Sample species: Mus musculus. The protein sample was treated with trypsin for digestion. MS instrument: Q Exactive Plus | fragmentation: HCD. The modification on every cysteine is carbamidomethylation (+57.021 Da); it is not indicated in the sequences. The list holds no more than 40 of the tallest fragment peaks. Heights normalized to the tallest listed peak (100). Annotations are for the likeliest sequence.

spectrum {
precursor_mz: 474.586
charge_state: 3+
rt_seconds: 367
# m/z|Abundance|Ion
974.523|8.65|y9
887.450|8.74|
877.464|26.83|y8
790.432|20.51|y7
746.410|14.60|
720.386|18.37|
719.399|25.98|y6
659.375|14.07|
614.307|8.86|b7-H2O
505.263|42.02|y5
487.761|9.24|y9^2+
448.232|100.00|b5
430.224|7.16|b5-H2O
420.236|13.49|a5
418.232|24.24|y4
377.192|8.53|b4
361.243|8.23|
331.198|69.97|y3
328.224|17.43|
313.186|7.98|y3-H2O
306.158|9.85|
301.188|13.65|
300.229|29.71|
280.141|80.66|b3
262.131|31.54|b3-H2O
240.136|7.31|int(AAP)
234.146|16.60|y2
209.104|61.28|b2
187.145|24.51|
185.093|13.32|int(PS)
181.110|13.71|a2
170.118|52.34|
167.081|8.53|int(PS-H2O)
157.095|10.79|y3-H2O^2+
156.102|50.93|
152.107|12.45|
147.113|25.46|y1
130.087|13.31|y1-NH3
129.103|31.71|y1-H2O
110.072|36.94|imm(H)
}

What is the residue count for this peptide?
The peptide has 14 residues.

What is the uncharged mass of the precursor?
In daltons, 1420.736, from (m/z − 1.00728) × 3.

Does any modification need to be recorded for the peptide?
Yes - hydroxyisobutyrylation on K9.

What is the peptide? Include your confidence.
HAAPAPSAK(+86.04)SSPSK
Confidence: 90%